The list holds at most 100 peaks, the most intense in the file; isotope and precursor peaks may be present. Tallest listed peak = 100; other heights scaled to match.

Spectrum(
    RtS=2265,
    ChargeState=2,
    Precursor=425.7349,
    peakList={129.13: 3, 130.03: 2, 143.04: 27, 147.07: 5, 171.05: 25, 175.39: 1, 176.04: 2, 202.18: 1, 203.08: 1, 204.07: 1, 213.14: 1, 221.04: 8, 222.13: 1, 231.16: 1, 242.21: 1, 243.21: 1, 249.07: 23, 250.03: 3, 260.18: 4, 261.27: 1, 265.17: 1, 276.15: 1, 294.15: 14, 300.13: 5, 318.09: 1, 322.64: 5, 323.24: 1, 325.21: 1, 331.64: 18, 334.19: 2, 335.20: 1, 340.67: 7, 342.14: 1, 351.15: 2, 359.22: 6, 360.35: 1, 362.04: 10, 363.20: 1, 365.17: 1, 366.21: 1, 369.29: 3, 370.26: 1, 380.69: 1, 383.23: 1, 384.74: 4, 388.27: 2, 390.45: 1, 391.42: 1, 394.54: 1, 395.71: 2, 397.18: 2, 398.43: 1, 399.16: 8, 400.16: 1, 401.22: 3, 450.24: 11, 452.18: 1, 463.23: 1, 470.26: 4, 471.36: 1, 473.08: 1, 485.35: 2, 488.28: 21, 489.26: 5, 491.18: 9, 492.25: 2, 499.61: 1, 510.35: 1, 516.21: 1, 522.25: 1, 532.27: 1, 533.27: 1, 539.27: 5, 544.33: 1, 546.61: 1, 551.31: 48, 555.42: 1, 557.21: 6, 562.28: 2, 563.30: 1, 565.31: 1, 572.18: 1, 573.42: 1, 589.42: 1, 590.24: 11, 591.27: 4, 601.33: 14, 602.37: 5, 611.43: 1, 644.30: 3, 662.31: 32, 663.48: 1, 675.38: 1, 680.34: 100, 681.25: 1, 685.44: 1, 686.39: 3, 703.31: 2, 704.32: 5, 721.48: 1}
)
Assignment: GLETK[+27.9949]FK (good, 90%)
Explained intensity: 61% | Bond coverage: 6 of 6 | Source protein: Noelin (Olfm1, O88998) | Residues: 131-137 | Species: Mus musculus
Peaks accounted for: [(680.34, "y5"), (551.31, "y4"), (662.31, "y5-H2O"), (143.04, "a2"), (171.05, "b2"), (331.64, "y5-H2O 2+"), (294.15, "y2"), (450.24, "y3"), (340.67, "y5 2+"), (557.21, "b5"), (704.32, "b6"), (539.27, "b5-H2O"), (300.13, "b3"), (147.07, "y1"), (401.22, "b4"), (129.13, "y1-H2O"), (686.39, "b6-H2O"), (397.18, "y6 2+"), (681.25, "y5 M+1"), (663.48, "y5-H2O M+1")]

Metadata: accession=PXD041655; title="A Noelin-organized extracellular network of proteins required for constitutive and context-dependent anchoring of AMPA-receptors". The study covers Mus musculus and Rattus norvegicus. Recorded for this sample: method: Orbitrap Elite, nanoLC-MS/MS, CID top-10, positive; genotype: wild type; treatment: affinity purification with anti-His-tag antibody. Protease for the digest: trypsin. Spectra were acquired by CID fragmentation. The fragment scans are low resolution (about ±0.5 m/z).